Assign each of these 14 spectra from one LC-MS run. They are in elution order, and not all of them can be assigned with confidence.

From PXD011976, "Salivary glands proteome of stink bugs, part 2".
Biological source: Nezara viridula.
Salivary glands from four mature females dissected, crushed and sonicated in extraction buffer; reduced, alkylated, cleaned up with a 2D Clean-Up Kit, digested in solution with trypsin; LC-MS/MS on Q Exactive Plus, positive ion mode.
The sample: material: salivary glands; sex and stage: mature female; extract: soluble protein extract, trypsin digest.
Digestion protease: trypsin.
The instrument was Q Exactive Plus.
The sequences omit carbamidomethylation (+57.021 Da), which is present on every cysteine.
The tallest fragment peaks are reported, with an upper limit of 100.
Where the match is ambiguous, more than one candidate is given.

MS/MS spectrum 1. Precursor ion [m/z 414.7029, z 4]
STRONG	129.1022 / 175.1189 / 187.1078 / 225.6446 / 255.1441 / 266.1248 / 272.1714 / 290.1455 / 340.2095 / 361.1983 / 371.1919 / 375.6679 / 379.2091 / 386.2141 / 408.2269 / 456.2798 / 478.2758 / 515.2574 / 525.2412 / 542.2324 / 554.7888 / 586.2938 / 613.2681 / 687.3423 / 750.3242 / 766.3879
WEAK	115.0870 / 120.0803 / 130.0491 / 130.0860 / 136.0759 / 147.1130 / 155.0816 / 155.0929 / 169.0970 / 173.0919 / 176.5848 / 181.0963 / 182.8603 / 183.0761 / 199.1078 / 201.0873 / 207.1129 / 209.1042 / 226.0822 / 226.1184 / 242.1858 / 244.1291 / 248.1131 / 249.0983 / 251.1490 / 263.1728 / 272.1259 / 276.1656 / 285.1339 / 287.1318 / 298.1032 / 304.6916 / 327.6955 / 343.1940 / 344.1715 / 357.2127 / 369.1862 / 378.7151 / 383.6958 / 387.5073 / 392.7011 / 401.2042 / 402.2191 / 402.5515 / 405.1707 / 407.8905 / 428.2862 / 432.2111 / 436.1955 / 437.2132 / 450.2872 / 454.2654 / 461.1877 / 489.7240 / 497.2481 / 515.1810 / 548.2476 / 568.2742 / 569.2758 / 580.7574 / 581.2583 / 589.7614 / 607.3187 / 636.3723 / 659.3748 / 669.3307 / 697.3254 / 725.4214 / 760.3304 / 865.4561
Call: HQLVEADIHAHDDR
Estimated confidence: 99%
Alternatives: none close
Ions assigned: 175.12 = y1; 248.11 = b2-H2O; 249.10 = b2-NH3; 266.12 = b2; 290.15 = y2; 361.20 = b3-H2O; 375.67 = y6²⁺; 379.21 = b3; 405.17 = y3; 432.21 = y7²⁺; 437.21 = int ADIH; 461.19 = int HAHD; 478.28 = b4; 489.72 = y8²⁺; 525.24 = y9²⁺; 542.23 = y4; 580.76 = y10-H2O²⁺; 581.26 = y10-H2O²⁺ 13C; 589.76 = y10²⁺; 607.32 = b5; 613.27 = y5; 750.32 = y6
Likely co-fragmented peptide: LKDVPTAENPR (3+, m/z 413.89): 242.19 = b2; 272.17 = y2; 357.21 = b3; 386.21 = y3; 456.28 = b4; 515.26 = y4; 586.29 = y5; 687.34 = y6; 725.42 = b7

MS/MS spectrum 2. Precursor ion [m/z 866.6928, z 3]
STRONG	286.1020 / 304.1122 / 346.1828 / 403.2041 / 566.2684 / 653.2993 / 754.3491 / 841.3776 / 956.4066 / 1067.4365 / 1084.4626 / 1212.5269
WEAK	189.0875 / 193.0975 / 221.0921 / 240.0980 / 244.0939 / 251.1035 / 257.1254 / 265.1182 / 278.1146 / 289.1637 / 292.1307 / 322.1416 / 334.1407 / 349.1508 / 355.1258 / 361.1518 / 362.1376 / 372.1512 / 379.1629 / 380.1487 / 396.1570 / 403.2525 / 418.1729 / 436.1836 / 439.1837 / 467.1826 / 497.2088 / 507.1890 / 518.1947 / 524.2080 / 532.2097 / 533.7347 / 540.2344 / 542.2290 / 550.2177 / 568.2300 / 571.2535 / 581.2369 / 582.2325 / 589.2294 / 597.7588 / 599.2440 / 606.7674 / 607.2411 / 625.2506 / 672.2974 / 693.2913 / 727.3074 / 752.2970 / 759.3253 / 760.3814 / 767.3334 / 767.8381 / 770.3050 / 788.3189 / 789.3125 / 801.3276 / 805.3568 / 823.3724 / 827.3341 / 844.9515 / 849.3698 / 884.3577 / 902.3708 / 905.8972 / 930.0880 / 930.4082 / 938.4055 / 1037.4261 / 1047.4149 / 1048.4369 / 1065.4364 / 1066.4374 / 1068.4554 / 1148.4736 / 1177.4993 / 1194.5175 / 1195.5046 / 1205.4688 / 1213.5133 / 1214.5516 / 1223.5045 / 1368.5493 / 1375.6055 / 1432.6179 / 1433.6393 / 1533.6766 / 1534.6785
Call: STDYTGYGGYTGYQQDSTSYGGGGR
Estimated confidence: 99%
Alternatives: none close
Ions assigned: 189.09 = b2; 193.10 = int GY-CO; 221.09 = int GY; 244.09 = int QD; 251.10 = int SY; 257.13 = int QQ; 265.12 = int YT; 278.11 = int GYG; 286.10 = b3-H2O; 289.16 = y3; 292.13 = int YQ; 304.11 = b3; 322.14 = int YTG; 346.18 = y4; 349.15 = int GYQ; 362.14 = int TDY-H2O; 372.15 = int QQD; 379.16 = int TGYG; 380.15 = int TDY; 403.20 = y5; 439.18 = a4; 467.18 = b4; 533.73 = y11-H2O²⁺; 540.23 = a5; 550.22 = b5-H2O; 566.27 = y6; 568.23 = b5; 597.76 = y12-H2O²⁺; 606.77 = y12²⁺; 607.24 = b6-H2O; 625.25 = b6; 653.30 = y7; 754.35 = y8; 767.33 = y15²⁺; 767.84 = y15²⁺ 13C; 770.31 = b7-H2O; 788.32 = b7; 823.37 = y9-H2O; 827.33 = b8-H2O; 841.38 = y9; 884.36 = b9-H2O; 905.90 = y18²⁺; 938.41 = y10-H2O; 956.41 = y10; 1037.43 = a10; 1047.41 = b10-H2O; 1065.44 = b10; 1066.44 = y21²⁺; 1067.44 = y11-NH3; 1084.46 = y11; 1148.47 = b11-H2O; 1194.52 = y12-H2O; 1195.50 = y12-NH3; 1205.47 = b12-H2O; 1212.53 = y12; 1223.50 = b12; 1368.55 = b13-H2O; 1375.61 = y13; 1432.62 = y14; 1533.68 = y15; 1534.68 = y15 13C

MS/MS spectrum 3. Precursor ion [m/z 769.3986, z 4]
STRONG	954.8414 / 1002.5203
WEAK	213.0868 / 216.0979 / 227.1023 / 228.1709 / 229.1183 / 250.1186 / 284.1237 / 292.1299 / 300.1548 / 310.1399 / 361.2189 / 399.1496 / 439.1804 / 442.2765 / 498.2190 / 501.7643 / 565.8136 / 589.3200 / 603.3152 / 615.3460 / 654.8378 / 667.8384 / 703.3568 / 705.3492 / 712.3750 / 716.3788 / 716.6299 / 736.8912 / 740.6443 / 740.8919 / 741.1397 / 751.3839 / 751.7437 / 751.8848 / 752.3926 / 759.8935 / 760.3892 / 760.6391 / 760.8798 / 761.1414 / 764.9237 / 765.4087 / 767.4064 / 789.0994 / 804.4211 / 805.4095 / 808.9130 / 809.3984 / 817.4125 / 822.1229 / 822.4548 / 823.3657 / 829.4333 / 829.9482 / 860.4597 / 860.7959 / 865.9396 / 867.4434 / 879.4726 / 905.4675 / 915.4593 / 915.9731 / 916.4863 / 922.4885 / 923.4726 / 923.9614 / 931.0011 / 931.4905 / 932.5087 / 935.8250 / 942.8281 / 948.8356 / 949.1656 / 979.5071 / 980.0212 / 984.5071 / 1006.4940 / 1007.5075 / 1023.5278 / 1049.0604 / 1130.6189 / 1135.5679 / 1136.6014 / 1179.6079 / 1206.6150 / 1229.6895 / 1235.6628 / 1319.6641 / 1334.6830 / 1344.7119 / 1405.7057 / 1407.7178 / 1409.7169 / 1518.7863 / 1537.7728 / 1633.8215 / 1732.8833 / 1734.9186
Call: DPPEGDVIRPQNVEAIDVKPTVNTESVR
Estimated confidence: 99%
Alternatives: none close
Ions assigned: 213.09 = b2; 216.10 = int NT; 227.10 = int PE; 228.17 = int VK; 229.12 = int VE; 284.12 = int PEG; 292.13 = b3-H2O; 300.15 = int VEA; 310.14 = b3; 361.22 = y3; 399.15 = int PEGD; 439.18 = b4; 498.22 = int PEGDV; 501.76 = y9²⁺; 565.81 = y10²⁺; 615.35 = y11²⁺; 705.35 = y6; 716.38 = y26⁴⁺; 716.63 = y26⁴⁺ 13C; 740.64 = y27⁴⁺; 740.89 = y27⁴⁺ 13C; 741.14 = y27⁴⁺ 13C2; 764.92 = y14²⁺; 789.10 = y21³⁺; 804.42 = y7; 809.40 = b15²⁺; 822.12 = y22³⁺; 822.45 = y22³⁺ 13C; 829.43 = y15²⁺; 860.46 = y23³⁺; 865.94 = b16²⁺; 879.47 = y24³⁺; 905.47 = y8; 922.49 = y25³⁺; 954.84 = y26³⁺; 984.51 = y9-H2O; 1002.52 = y9; 1130.62 = y10; 1229.69 = y11; 1344.71 = y12

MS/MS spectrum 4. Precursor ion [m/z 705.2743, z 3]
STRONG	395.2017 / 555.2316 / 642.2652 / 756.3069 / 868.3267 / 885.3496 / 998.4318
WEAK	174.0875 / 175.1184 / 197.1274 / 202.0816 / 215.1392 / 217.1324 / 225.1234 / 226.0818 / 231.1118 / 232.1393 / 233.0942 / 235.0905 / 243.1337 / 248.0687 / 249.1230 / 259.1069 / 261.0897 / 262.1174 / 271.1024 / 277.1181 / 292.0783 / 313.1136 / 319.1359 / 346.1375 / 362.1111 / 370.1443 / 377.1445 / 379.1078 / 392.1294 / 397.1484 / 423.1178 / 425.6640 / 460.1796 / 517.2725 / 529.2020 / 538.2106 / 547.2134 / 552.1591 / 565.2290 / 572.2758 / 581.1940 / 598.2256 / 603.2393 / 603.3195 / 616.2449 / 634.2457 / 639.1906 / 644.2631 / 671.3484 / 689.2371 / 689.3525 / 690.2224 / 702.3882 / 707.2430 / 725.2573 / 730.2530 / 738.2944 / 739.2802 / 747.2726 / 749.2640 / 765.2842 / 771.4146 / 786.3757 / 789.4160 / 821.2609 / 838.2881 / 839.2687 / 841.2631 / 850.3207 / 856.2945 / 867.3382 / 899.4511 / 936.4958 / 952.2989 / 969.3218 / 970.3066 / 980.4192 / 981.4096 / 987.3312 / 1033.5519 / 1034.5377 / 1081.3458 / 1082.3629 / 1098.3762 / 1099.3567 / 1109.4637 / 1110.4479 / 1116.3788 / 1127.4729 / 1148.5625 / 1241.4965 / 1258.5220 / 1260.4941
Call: EFSNSCMMELENSCYGR
Estimated confidence: 99%
Alternatives: none close
Ions assigned: 174.09 = int SN-CO; 175.12 = y1; 202.08 = int SN; 215.14 = int EL-CO; 225.12 = int EL-H2O; 232.14 = y2; 233.09 = int ME-CO; 243.13 = int EL; 248.07 = int SC; 249.12 = a2; 259.11 = b2-H2O; 261.09 = int ME; 277.12 = b2; 292.08 = int CM; 346.14 = b3-H2O; 362.11 = int NSC; 370.14 = y6-NH3²⁺; 379.11 = int SCM; 392.13 = int MME; 395.20 = y3; 423.12 = int CMM; 460.18 = b4-H2O; 538.21 = y4-NH3; 547.21 = b5-H2O; 552.16 = int CMME; 555.23 = y4; 565.23 = b5; 642.27 = y5; 707.24 = b6-H2O; 725.26 = b6; 738.29 = y6-H2O; 739.28 = y6-NH3; 756.31 = y6; 838.29 = b7-H2O; 839.27 = b7-NH3; 856.29 = b7; 867.34 = y7-H2O; 868.33 = y7-NH3; 885.35 = y7; 969.32 = b8-H2O; 970.31 = b8-NH3; 980.42 = y8-H2O; 981.41 = y8-NH3; 987.33 = b8; 998.43 = y8; 1098.38 = b9-H2O; 1099.36 = b9-NH3; 1109.46 = y9-H2O; 1110.45 = y9-NH3; 1116.38 = b9; 1127.47 = y9; 1241.50 = y10-NH3; 1258.52 = y10

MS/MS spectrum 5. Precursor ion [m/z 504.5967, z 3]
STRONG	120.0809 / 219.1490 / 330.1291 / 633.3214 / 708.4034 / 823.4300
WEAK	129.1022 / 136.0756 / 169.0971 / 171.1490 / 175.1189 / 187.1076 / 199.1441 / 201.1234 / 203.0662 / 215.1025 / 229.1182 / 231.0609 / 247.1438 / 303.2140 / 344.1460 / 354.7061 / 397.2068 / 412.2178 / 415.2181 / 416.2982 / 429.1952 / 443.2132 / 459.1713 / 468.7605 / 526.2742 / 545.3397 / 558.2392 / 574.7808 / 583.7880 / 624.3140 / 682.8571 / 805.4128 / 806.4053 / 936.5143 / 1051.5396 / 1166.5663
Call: FVVDDIDYELKR
Estimated confidence: 99%
Alternatives: none close
Ions assigned: 120.08 = F immonium; 136.08 = Y immonium; 171.15 = int VV-CO; 175.12 = y1; 187.11 = int VD-CO; 199.14 = int VV; 201.12 = int DI-CO; 203.07 = int DD-CO; 215.10 = int VD; 219.15 = a2; 229.12 = int DI; 231.06 = int DD; 247.14 = b2; 303.21 = y2; 330.13 = int VDD; 344.15 = int DDI; 354.71 = y5²⁺; 412.22 = y6²⁺; 416.30 = y3; 429.20 = int VVDD; 443.21 = int VDDI; 459.17 = int DDID; 468.76 = y7²⁺; 526.27 = y8²⁺; 545.34 = y4; 574.78 = y9-H2O²⁺; 583.79 = y9²⁺; 624.31 = y10-H2O²⁺; 633.32 = y10²⁺; 682.86 = y11²⁺; 708.40 = y5; 805.41 = y6-H2O; 806.41 = y6-NH3; 823.43 = y6; 936.51 = y7; 1051.54 = y8; 1166.57 = y9

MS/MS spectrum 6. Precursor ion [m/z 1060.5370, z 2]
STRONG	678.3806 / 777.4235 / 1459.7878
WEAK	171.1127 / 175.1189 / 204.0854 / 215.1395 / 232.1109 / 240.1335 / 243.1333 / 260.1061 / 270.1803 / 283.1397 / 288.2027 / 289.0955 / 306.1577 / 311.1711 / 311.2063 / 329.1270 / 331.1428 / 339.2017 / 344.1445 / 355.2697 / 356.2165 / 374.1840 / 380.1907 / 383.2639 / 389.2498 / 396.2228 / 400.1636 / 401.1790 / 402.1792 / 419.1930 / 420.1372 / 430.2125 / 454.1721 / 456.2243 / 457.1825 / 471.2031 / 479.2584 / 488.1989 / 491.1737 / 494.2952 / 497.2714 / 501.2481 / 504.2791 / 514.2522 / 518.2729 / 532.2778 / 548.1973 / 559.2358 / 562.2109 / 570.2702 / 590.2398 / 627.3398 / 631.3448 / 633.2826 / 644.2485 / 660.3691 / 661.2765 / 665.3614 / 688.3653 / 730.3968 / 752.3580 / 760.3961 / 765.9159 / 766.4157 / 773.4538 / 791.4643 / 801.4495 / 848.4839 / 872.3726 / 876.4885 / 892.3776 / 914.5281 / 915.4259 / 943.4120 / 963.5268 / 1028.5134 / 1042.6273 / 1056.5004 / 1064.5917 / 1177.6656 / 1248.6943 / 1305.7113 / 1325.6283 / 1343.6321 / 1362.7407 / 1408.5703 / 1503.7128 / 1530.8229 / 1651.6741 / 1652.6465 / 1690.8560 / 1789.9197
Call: GICVCAPGGAITSVPQYTLR
Estimated confidence: 99%
Alternatives: none close
Ions assigned: 171.11 = b2; 175.12 = y1; 215.14 = int IT; 232.11 = int CV-CO; 260.11 = int CV; 283.14 = int APGG; 288.20 = y2; 329.13 = int CAP; 331.14 = b3; 389.25 = y3; 396.22 = int PGGAI; 420.14 = int CVC; 430.21 = b4; 491.17 = int CVCA; 497.27 = int PGGAIT; 590.24 = b5; 633.28 = a6; 661.28 = b6; 730.40 = y14²⁺; 760.40 = y6-NH3; 765.92 = y15²⁺; 777.42 = y6; 872.37 = b9; 876.49 = y7; 943.41 = b10; 963.53 = y8; 1056.50 = b11; 1177.67 = y10; 1248.69 = y11; 1305.71 = y12; 1325.63 = b14-H2O; 1343.63 = b14; 1362.74 = y13; 1459.79 = y14; 1530.82 = y15; 1690.86 = y16; 1789.92 = y17

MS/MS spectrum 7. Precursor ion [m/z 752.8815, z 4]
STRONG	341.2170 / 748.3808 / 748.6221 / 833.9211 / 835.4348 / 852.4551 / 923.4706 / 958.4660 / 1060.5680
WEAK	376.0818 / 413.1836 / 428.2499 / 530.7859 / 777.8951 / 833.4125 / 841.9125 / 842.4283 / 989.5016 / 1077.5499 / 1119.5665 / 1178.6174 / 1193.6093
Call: QIDRPLEIETMQYSMLHAVPPMSPPK
Estimated confidence: 60%
Alternatives: none close
Ions assigned: 341.22 = y3; 413.18 = int PPMS; 428.25 = y4; 530.79 = y10²⁺; 748.38 = prec-H2O⁴⁺; 748.62 = prec-NH3⁴⁺; 777.90 = y14²⁺; 833.41 = y15-NH3²⁺; 833.92 = y15-NH3²⁺ 13C; 835.43 = b7-NH3; 841.91 = y15²⁺; 852.46 = b7; 1060.57 = y10; 1077.55 = b9-NH3; 1119.57 = b19-H2O²⁺; 1178.62 = b10-NH3

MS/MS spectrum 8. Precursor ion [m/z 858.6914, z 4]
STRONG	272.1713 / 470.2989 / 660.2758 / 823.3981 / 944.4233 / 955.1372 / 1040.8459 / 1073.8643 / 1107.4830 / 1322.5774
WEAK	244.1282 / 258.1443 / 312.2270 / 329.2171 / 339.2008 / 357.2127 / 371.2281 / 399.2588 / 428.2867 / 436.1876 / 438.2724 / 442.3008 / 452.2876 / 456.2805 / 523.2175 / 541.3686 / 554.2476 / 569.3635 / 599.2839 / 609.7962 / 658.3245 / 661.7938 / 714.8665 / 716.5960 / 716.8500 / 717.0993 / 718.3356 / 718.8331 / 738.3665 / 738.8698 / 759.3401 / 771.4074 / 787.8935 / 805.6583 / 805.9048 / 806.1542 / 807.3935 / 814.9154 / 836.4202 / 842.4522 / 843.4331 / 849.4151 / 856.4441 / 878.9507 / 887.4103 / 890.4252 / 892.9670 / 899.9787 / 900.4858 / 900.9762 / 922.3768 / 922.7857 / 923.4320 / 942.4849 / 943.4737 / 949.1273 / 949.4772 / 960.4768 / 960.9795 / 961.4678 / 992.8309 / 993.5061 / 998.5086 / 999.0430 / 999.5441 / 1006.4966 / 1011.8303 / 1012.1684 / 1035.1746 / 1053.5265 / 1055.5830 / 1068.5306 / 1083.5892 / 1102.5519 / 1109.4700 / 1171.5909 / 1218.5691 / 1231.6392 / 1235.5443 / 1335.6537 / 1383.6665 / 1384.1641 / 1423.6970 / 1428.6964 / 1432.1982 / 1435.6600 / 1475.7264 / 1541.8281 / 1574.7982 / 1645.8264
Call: LVVSGLPPHLRPEDFEPLLSQYGQVHSCEK
Estimated confidence: 99%
Alternatives: none close
Ions assigned: 244.13 = int VSG; 258.14 = y2-H2O; 312.23 = b3; 357.21 = int VSGL; 399.26 = b4; 428.29 = a5; 436.19 = y3; 438.27 = b5-H2O; 456.28 = b5; 523.22 = y4; 541.37 = a6; 554.25 = y9²⁺; 569.36 = b6; 660.28 = y5; 661.79 = y11²⁺; 718.34 = y12²⁺; 718.83 = y12²⁺ 13C; 759.34 = y6; 823.40 = y14²⁺; 887.41 = y7; 890.43 = y22³⁺; 922.79 = y23³⁺; 944.42 = y8; 955.14 = y24³⁺; 961.47 = y16²⁺; 992.83 = y25³⁺; 999.04 = b18²⁺; 999.54 = b18²⁺ 13C; 1011.83 = y26³⁺; 1012.17 = y26³⁺ 13C; 1040.85 = y27³⁺; 1055.58 = b19²⁺; 1073.86 = y28³⁺; 1107.48 = y9; 1235.54 = y10; 1322.58 = y11; 1383.67 = y23²⁺; 1423.70 = y24-NH3²⁺; 1432.20 = y24²⁺; 1435.66 = y12

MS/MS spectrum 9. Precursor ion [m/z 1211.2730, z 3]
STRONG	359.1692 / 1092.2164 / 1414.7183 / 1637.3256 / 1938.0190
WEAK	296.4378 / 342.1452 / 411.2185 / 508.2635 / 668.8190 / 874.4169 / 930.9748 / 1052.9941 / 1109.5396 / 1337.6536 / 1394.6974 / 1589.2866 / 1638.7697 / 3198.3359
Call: NPFPPQYAGISEQHQPAELIPSFSTIEYTITR
Estimated confidence: 60%
Alternatives: none close
Ions assigned: 342.15 = b3-NH3; 359.17 = b3; 411.22 = int PAEL; 1052.99 = b19²⁺; 1109.54 = b20²⁺; 1394.70 = y25²⁺; 1414.72 = y12; 1637.33 = y29²⁺; 1938.02 = y17

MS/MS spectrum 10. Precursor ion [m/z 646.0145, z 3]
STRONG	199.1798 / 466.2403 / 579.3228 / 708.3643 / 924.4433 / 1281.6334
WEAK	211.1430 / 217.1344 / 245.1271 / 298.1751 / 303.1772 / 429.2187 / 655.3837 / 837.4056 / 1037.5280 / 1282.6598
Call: LISPIMPFISEELYQR
Estimated confidence: 99%
Alternatives: none close
Ions assigned: 199.18 = a2; 211.14 = int PI; 217.13 = int PF-CO; 245.13 = int PF; 298.18 = int ISP; 303.18 = y2; 429.22 = int SPIM; 466.24 = y3; 579.32 = y4; 655.38 = b6; 708.36 = y5; 837.41 = y6; 924.44 = y7; 1037.53 = y8; 1281.63 = y10

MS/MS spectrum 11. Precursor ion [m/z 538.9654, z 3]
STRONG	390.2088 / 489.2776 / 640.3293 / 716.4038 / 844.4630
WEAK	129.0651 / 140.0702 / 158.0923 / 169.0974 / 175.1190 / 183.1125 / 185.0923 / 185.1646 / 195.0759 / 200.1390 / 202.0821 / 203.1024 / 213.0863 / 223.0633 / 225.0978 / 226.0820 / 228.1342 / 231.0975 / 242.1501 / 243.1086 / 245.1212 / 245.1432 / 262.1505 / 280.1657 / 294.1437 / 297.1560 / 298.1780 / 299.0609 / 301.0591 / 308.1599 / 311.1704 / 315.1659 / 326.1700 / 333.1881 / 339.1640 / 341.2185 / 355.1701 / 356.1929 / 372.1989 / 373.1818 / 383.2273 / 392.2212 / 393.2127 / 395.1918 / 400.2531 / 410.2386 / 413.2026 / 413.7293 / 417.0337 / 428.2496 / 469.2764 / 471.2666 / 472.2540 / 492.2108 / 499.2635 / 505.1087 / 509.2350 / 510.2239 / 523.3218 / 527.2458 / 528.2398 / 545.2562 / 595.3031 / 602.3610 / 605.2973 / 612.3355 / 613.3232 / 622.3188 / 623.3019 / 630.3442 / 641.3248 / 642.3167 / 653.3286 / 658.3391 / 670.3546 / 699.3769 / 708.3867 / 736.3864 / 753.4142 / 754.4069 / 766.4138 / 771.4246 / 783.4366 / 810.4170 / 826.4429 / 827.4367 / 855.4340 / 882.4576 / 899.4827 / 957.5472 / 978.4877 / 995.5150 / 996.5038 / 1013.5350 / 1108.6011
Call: ETLSNLIQNLVGASR
Estimated confidence: 99%
Alternatives: none close
Ions assigned: 129.07 = int GA; 158.09 = y1-NH3; 175.12 = y1; 200.14 = int NL-CO; 202.08 = int SN; 203.10 = a2; 213.09 = b2-H2O; 228.13 = int NL; 231.10 = b2; 242.15 = int IQ; 243.11 = int QN; 245.12 = y2-NH3; 245.14 = y5²⁺; 262.15 = y2; 297.16 = int LSN-H2O; 315.17 = int LSN; 326.17 = b3-H2O; 333.19 = y3; 341.22 = int NLI; 356.19 = int IQN; 372.20 = y4-H2O; 373.18 = y4-NH3; 390.21 = y4; 413.20 = b4-H2O; 413.73 = y8-H2O²⁺; 428.25 = int LSNL; 469.28 = int NLIQ; 471.27 = y5-H2O; 472.25 = y5-NH3; 489.28 = y5; 527.25 = b5-H2O; 545.26 = b5; 602.36 = y6; 630.34 = a6; 640.33 = b6-H2O; 658.34 = b6; 699.38 = y7-NH3; 716.40 = y7; 753.41 = b7-H2O; 771.42 = b7; 827.44 = y8-NH3; 844.46 = y8; 882.46 = b8-NH3; 899.48 = b8; 957.55 = y9; 995.52 = b9-H2O; 996.50 = b9-NH3; 1013.54 = b9; 1108.60 = b10-H2O

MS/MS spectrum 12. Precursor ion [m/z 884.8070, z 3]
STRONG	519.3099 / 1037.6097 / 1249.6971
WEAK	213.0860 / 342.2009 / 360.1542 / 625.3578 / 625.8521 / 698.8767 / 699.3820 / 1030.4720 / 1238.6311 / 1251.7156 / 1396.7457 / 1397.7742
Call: GGSSQSQAVLDLLFPDPPVTFHLVK
Estimated confidence: 60%
Alternatives: none close
Ions assigned: 213.09 = int PD; 342.20 = int LDL; 360.15 = int FPD; 519.31 = y9²⁺; 625.36 = y11²⁺; 698.88 = y12²⁺; 699.38 = y12²⁺ 13C; 1030.47 = b11; 1037.61 = y9; 1238.63 = b13-H2O; 1249.70 = y11; 1396.75 = y12

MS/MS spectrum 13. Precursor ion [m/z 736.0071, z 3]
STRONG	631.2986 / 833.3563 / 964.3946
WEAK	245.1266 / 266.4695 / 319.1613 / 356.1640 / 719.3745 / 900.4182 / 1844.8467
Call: [-17.0265]-QIMSNPFVQTLMSDPNNMR
Estimated confidence: 90%
Alternatives: none close
Ions assigned: 245.13 = int PF; 356.16 = b3; 631.30 = y5; 833.36 = y7; 900.42 = b8; 964.39 = y8

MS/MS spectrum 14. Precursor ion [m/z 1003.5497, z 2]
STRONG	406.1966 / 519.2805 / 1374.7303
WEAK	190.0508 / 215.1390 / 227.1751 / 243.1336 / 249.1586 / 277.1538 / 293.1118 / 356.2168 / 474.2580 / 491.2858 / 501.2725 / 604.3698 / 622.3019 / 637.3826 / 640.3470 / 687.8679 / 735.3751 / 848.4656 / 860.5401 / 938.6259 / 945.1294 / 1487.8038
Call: LYEIIPAMNILLSDSSVK
Estimated confidence: 90%
Alternatives: none close
Ions assigned: 215.14 = int EI-CO; 227.18 = int II; 243.13 = int EI; 249.16 = a2; 277.15 = b2; 293.11 = int YE; 356.22 = int EII; 406.20 = b3; 491.29 = a4; 501.27 = b4-H2O; 519.28 = b4; 622.30 = y6; 640.35 = int PAMNIL; 687.87 = y13²⁺; 735.38 = y7; 848.47 = y8; 1374.73 = y13; 1487.80 = y14